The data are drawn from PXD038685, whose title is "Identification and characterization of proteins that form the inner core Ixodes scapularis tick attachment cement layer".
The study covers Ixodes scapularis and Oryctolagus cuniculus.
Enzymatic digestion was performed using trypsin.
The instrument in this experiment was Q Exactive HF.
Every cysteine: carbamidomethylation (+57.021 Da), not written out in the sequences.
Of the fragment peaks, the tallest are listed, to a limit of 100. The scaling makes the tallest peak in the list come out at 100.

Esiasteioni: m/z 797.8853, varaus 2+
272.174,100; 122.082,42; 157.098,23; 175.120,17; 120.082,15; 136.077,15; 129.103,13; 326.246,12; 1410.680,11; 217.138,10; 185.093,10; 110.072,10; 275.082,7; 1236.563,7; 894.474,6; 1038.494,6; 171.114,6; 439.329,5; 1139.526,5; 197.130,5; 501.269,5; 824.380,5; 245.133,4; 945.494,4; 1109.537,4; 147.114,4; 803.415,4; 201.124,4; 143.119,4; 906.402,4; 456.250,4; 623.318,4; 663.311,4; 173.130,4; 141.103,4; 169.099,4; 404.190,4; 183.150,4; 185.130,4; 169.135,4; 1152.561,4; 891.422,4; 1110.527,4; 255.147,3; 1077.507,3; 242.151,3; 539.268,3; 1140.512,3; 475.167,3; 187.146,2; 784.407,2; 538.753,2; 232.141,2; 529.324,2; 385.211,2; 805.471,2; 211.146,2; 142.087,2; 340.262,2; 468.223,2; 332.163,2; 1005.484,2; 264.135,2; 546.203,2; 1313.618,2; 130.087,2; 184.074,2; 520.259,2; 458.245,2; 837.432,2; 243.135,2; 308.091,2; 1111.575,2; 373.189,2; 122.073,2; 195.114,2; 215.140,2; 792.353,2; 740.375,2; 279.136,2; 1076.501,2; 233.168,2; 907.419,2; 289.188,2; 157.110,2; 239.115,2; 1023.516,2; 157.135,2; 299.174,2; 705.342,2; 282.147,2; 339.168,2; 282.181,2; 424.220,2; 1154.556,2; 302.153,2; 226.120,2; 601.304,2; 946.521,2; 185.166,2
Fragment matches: 175.120 y1 +R, 272.174 y2 +P, 663.311 y5 +FED, 792.353 y6 +E, 891.422 y7 +V, 1038.494 y8 +F, 1109.537 y9 +A, 1313.618 y11 +GF, 1410.680 y12 +P, 185.093 b2 +SP, 282.147 b3 +P, 339.168 b4 +G, 803.415 b8, 157.110 y1-H2O, 255.147 y2-NH3, 264.135 b3-H2O, 468.223 b5-H2O, 539.268 b6-H2O, 157.098 a2, 195.114 PP internal, 302.153 PGF internal, 373.189 PGFA internal, 520.259 PGFAF internal, 120.082 Imm-F
Plausible peptides:
* SPPGFAFVEFEDPR (confidence 99%)
Calculated mass: 1593.7464 Da
Explained intensity: 42%
Taxon: Ixodes scapularis
Measured neutral mass: 1593.756 Da
Residues whose order the peaks leave open: S1-P2, F10-D12